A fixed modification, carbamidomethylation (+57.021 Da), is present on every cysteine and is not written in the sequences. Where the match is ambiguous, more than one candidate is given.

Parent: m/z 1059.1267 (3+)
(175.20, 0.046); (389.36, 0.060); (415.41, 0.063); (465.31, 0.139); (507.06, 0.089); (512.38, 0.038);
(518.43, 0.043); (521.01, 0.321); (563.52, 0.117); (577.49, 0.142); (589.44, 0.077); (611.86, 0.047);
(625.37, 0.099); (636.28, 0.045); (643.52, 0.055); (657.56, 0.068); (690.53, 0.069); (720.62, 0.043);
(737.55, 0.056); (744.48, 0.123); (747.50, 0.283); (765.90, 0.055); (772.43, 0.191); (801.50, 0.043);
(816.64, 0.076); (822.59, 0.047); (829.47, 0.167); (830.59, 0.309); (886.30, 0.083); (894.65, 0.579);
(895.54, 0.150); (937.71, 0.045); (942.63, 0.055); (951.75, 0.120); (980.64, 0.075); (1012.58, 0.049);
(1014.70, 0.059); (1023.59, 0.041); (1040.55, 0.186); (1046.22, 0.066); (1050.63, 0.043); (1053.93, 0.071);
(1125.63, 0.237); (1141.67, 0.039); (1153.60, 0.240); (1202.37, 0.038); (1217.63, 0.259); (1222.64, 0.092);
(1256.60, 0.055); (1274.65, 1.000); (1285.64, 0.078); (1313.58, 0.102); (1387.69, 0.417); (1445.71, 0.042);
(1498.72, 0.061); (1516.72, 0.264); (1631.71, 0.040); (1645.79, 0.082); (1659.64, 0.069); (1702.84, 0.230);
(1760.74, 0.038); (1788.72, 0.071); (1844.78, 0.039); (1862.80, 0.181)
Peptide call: NRGHCFGPNICCGEELGCYFGTAETLR, 0.99
PTMs: only the fixed ones
Molecular formula: C132H199N41O43S4
Calculated monoisotopic mass: 3174.3528 Da
Precursor mass error: +1.7 ppm
Matched intensity: 84%
Measured neutral mass: 3174.358 Da
Peak labels: 175.20 is y1 | 389.36 is y3 | 415.41 is b7 2+ | 465.31 is b4 | 518.43 is y4 | 521.01 is b9 2+ | 577.49 is b10 2+ | 589.44 is y5 | 625.37 is b5 | 657.56 is b11 2+ | 690.53 is y6 | 737.55 is b12 2+ | 744.48 is a6 | 747.50 is y7 | 765.90 is b13 2+ | 772.43 is b6 | 801.50 is a7 | 829.47 is b7 | 830.59 is b14 2+ | 886.30 is b15-H2O 2+ or b15-NH3 2+ | 894.65 is y8 | 895.54 is y8 iso1 | 942.63 is b16-H2O 2+ | 951.75 is b16 2+ | 1040.55 is b9 | 1125.63 is y19 2+ or a10 | 1141.67 is b19 2+ | 1153.60 is b10 | 1217.63 is y10 | 1256.60 is y11-H2O | 1274.65 is y11 | 1313.58 is b11 | 1387.69 is y12 | 1445.71 is a12 | 1498.72 is y13-H2O | 1516.72 is y13 | 1645.79 is y14 | 1659.64 is b14 | 1702.84 is y15 | 1788.72 is b15 | 1844.78 is y16-H2O | 1862.80 is y16

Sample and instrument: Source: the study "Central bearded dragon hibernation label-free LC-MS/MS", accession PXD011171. The biological source of the sample is Pogona vitticeps. The study profiles transcriptome and proteome changes across the hibernation season in a reptile, the central bearded dragon. Brain, heart and skeletal muscle were taken from three male animals per time point; proteomics compared late hibernation with 2 months post-arousal using label-free quantification. The proteins had been digested by trypsin. Source instrument: Orbitrap Fusion Lumos. The fragment scans are low resolution (about ±0.5 m/z).